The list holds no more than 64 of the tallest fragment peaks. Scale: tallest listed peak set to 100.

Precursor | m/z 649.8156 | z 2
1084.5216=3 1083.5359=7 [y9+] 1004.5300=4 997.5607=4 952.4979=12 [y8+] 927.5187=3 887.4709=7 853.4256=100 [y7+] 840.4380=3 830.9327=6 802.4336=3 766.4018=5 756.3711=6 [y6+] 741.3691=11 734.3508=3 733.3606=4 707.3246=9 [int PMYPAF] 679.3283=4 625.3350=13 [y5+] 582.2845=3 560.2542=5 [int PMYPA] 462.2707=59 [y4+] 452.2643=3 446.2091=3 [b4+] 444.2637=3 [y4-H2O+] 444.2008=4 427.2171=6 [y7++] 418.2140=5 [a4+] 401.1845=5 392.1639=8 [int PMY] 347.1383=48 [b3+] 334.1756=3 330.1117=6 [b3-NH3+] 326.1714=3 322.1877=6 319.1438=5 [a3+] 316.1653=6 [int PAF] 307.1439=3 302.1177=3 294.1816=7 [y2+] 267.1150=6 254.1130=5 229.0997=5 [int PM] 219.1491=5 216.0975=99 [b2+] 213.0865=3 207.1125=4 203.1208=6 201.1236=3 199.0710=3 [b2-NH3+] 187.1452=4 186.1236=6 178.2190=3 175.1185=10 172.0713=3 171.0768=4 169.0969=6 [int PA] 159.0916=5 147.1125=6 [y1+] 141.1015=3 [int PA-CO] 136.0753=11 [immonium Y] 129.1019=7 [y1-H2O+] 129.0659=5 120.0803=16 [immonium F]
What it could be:
#1 TNMVPMYPAFK - 0.99
Mods: none; Elemental formula: C60H91N13O15S2; Calculated mass: 1297.6199 Da; Precursor mass error: -2.5 ppm; Matched intensity: 74%; Species: Homo sapiens; Neutral mass: 1297.617 Da; Specificity: one end was not made by the enzyme

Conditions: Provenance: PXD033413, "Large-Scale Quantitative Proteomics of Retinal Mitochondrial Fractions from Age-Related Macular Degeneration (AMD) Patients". The sample is from Homo sapiens. The sample: material: retinal pigment epithelium, organelle-enriched fraction; clinical group: early AMD (Minnesota Grading System stage 2). Enzymatic digestion was performed using trypsin. The instrument was Orbitrap Fusion Lumos.